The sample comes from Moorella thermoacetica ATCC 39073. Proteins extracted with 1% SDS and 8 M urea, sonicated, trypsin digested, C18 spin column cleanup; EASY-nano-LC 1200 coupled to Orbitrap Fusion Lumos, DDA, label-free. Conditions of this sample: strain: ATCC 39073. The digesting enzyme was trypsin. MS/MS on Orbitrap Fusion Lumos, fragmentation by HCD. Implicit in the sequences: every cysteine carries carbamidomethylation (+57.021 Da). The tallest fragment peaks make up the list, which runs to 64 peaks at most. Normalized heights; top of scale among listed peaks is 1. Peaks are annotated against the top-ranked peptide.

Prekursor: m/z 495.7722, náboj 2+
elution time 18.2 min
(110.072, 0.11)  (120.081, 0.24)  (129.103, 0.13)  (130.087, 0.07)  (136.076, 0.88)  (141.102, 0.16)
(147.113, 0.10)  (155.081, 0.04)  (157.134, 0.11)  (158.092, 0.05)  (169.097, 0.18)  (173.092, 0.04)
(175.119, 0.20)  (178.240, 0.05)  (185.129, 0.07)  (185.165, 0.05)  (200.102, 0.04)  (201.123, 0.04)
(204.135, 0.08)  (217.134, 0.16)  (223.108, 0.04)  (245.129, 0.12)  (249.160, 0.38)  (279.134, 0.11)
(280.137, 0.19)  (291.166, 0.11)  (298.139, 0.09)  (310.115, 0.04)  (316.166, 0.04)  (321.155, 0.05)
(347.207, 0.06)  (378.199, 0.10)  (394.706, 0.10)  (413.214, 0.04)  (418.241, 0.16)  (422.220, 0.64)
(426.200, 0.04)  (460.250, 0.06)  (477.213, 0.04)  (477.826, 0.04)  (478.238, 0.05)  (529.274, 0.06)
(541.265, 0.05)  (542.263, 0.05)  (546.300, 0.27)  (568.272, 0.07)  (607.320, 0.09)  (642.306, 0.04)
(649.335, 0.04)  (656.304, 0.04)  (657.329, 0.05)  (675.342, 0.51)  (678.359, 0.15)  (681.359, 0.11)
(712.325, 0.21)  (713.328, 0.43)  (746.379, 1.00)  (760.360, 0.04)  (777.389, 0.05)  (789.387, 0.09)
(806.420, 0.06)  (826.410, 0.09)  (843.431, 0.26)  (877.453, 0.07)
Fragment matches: 147.113 y1 +K | 460.250 y4 +NQA | 607.320 y5 +F | 678.359 y6 +A | 806.420 y7 +Q | 877.453 y8 +A | 185.129 b2 +LA | 129.103 y1-H2O | 130.087 y1-NH3 | 201.123 y2-NH3 | 789.387 y7-NH3 | 157.134 a2 | 120.081 F immonium
Possible identities:
1. LAQAFNQAK: 90%
Intensity explained: 14%
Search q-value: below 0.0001
Probable second peptide in the scan: YIGNYSSGK (2+), giving 204.135 y2 | 291.166 y3 | 378.199 y4 | 541.265 y5 | 712.325 y7